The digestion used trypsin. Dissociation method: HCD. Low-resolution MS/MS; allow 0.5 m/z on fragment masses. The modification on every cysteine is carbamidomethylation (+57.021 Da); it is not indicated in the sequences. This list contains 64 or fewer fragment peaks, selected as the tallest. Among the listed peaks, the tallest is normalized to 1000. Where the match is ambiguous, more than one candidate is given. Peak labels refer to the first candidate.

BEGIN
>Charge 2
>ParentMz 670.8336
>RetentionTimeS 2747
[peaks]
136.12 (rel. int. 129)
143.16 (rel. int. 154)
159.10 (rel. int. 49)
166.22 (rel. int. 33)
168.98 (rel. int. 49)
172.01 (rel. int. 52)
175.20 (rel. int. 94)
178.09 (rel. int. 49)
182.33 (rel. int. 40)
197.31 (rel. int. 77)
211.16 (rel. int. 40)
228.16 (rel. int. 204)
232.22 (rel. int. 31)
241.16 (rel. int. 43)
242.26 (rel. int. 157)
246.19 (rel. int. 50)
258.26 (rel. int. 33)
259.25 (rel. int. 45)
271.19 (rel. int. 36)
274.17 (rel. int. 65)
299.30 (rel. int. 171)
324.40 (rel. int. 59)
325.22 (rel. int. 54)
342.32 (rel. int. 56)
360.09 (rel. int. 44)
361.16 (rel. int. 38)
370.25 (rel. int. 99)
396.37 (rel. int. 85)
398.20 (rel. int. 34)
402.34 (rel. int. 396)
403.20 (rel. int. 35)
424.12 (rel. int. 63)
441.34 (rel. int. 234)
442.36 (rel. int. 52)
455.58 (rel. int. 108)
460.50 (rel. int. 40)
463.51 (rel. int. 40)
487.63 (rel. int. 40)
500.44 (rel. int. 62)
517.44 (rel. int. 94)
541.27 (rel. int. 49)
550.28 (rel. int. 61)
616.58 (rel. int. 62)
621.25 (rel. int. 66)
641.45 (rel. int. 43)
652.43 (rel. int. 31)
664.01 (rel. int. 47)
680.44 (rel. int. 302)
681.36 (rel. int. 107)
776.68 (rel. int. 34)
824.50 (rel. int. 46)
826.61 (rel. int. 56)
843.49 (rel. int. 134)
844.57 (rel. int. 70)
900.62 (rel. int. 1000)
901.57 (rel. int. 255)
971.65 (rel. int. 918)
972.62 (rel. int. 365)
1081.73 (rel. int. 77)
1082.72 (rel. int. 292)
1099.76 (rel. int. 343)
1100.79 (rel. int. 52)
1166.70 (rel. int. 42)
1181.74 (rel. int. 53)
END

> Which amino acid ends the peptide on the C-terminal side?
It is arginine (R).

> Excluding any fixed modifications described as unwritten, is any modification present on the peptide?
No modifications to list.

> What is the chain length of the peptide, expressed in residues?
Peptide length = 13 residues.

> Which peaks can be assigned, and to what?
* 175.20 = y1
* 274.17 = y2
* 402.34 = y4
* 517.44 = y5
* 680.44 = y6
* 843.49 = y7
* 900.62 = y8
* 971.65 = y9
* 1099.76 = y10
* 143.16 = b2
* 242.26 = b3
* 370.25 = b4
* 441.34 = b5
* 824.50 = b8
* 1166.70 = b12
* 1181.74 = y11-NH3
* 342.32 = a4
* 136.12 = Imm-Y
* 403.20 = y4 M+1
* 442.36 = b5 M+1
* 681.36 = y6 M+1
* 844.57 = y7 M+1
* 901.57 = y8 M+1
* 972.62 = y9 M+1
* 1100.79 = y10 M+1

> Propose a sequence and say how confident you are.
AAVQAGYYDGAVR
Confidence in the match: 99%